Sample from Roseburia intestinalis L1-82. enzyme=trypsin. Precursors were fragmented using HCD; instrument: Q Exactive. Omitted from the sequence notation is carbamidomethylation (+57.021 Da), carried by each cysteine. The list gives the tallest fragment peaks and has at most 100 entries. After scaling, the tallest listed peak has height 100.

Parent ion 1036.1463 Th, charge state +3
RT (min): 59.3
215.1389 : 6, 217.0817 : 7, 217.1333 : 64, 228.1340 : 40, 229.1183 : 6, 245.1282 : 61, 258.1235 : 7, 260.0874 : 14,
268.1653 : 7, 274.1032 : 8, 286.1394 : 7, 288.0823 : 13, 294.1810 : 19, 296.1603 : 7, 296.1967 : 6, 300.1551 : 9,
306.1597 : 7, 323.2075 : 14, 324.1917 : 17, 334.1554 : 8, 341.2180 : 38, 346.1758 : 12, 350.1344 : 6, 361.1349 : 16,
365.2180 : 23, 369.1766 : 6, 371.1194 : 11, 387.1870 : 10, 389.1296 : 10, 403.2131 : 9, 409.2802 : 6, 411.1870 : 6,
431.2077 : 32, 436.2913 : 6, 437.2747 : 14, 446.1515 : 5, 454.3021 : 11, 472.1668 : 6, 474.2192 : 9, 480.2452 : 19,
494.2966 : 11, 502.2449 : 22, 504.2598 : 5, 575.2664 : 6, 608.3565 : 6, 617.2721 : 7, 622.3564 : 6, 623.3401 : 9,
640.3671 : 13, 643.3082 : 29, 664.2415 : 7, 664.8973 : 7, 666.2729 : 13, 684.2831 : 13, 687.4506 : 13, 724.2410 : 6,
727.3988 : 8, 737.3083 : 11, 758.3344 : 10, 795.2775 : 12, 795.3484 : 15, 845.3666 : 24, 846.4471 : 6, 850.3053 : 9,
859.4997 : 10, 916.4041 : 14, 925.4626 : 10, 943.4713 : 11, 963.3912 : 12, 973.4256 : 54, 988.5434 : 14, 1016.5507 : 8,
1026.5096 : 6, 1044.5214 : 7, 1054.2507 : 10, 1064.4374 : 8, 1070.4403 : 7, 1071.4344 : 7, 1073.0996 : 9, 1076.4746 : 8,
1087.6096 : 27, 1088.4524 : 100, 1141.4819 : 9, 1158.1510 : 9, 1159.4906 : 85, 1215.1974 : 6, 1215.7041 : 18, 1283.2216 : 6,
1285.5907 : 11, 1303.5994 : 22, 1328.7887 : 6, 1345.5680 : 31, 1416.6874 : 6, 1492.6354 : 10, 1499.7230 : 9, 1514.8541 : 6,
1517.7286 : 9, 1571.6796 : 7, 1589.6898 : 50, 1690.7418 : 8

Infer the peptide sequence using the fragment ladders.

The precursor ion (m/z 1036.1463, charge 3+) has a neutral mass of 3105.417 Da.

Take water plus a proton (19.018) as the start and read the y series from the C-terminus:
y2 294.1810: +275.1632 = tentatively F + K, order unknown
y3 365.2180: +71.0370 = A
y4 480.2452: +115.0272 = D
y5 643.3082: +163.0630 = Y
y6 758.3344: +115.0262 = D
y7 845.3666: +87.0322 = S
y8 916.4041: +71.0375 = A
y9 973.4256: +57.0215 = G
y10 1088.4524: +115.0268 = a mass that would fit D
y11 1159.4906: +71.0382 = A
y12 1345.5680: +186.0774 = W
y13 1492.6354: +147.0674 = F
y14 1589.6898: +97.0544 = P
y15 1690.7418: +101.0520 = T
How far from the last y ion to MH+? 1415.68 = a gap, left open

From the N-terminus, the b series, with one proton (1.007) as its origin:
b2 228.1340: +227.1267 = tentatively A + R, or L/I + N, or Q + V, order unknown
b3 341.2180: +113.0840 = L/I
b4 454.3021: +113.0841 = L/I
b(n) 640.3671: +186.0650 = tentatively W, or A + D, or E + G, order unknown
b(n) 727.3988: +87.0317 = S
b(n) 943.4713: +216.0725 = tentatively D + T, or E + S, order unknown
b(n) 1044.5214: +101.0501 = T
b(n) 1303.5994: +259.0780 = a gap, left open
b(n) 1416.6874: +113.0880 = L/I
b(n) 1517.7286: +101.0412 = T

Reading, N- to C-terminus: (227.1267 Da)LL(186.0650 Da)S(216.0725 Da)T(259.0780 Da)LTPFWA(115.0268 Da)GASDYDA(275.1632 Da) (unresolved stretches are given as masses). I and L are not distinguished.

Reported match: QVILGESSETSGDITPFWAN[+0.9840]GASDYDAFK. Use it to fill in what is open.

QV weighs 227.127, for the gap of 227.1267.
GE weighs 186.064, for the gap of 186.0650.
SE weighs 216.075, for the gap of 216.0725.
SGD weighs 259.080, for the gap of 259.0780.
N[+0.9840] weighs 115.027, for the gap of 115.0268.
FK weighs 275.163, for the gap of 275.1632.
Total: 3105.409 Da calculated, 3105.417 Da from the precursor.

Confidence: 99%
Assignments:
mz,ion
215.1389,int IT
217.0817,int ES
217.1333,int PF-CO
228.1340,b2
229.1183,int DI
245.1282,int PF
258.1235,int WA
260.0874,int SGD
274.1032,int GES
286.1394,int GDI
294.1810,y2
300.1551,int LGE
306.1597,int FW-CO
323.2075,b3-H2O
324.1917,b3-NH3
334.1554,int FW
341.2180,b3
346.1758,int TPF
350.1344,int YDA
361.1349,int GESS
365.2180,y3
387.1870,int LGES
431.2077,int PFW
436.2913,b4-H2O
437.2747,b4-NH3
454.3021,b4
480.2452,y4
494.2966,b5-NH3
502.2449,int PFWA
617.2721,int PFWAN[+0.9840]
622.3564,b6-H2O
623.3401,b6-NH3
640.3671,b6
643.3082,y5
727.3988,b7
758.3344,y6
795.3484,y14(2+)
845.3666,y7
916.4041,y8
925.4626,b9-H2O
943.4713,b9
973.4256,y9
1026.5096,b10-H2O
1044.5214,b10
1070.4403,y10-H2O
1071.4344,y10-NH3
1088.4524,y10
1141.4819,y11-H2O
1159.4906,y11
1285.5907,b13-H2O
1303.5994,b13
1345.5680,y12
1416.6874,b14
1492.6354,y13
1499.7230,b15-H2O
1517.7286,b15
1571.6796,y14-H2O
1589.6898,y14
1690.7418,y15